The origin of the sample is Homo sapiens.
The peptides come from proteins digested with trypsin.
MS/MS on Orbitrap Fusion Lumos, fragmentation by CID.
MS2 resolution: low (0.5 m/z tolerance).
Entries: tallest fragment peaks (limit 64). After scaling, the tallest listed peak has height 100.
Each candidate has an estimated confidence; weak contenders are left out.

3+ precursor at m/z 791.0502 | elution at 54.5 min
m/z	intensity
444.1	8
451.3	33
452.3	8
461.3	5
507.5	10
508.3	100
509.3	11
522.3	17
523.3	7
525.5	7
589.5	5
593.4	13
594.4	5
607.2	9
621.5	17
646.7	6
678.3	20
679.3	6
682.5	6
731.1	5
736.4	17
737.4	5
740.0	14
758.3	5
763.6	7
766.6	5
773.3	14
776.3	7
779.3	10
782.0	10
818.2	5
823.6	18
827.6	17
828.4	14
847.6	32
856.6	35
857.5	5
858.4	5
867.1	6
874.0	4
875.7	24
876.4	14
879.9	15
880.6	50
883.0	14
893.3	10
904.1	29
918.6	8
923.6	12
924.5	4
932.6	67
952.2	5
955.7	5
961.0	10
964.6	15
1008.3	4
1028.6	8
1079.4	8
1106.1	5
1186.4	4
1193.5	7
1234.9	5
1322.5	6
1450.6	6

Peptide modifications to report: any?
Yes, report a TMTpro tag on K20.

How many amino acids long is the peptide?
It contains 20 residues.

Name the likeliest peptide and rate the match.
  DSLGAYASQDANEQGQDLGK(+304.21), 99%

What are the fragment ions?
| m/z | ion |
|---|---|
| 444.1 | b5 |
| 451.3 | y1 |
| 452.3 | y1+i |
| 461.3 | y6^2 |
| 508.3 | y2 |
| 509.3 | y2+i |
| 525.5 | y7^2 |
| 607.2 | b6 |
| 621.5 | y3 |
| 678.3 | b7 |
| 679.3 | b7+i |
| 682.5 | y10^2 |
| 736.4 | y4 |
| 737.4 | y4+i |
| 740.0 | y11^2 |
| 818.2 | b16^2 |
| 847.6 | y13^2 |
| 874.0 | y14-H2O^2 |
| 875.7 | b17^2 |
| 883.0 | y14^2 |
| 893.3 | b9 |
| 923.6 | b18-H2O^2 |
| 932.6 | b18^2 |
| 961.0 | b19^2 |
| 964.6 | y15^2 |
| 1008.3 | b10 |
| 1028.6 | y17^2 |
| 1079.4 | b11 |
| 1193.5 | b12 |
| 1322.5 | b13 |
| 1450.6 | b14 |

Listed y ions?
y1, y2, y3, y4, y6, y7, y10, y11, y13, y14, y15 and y17.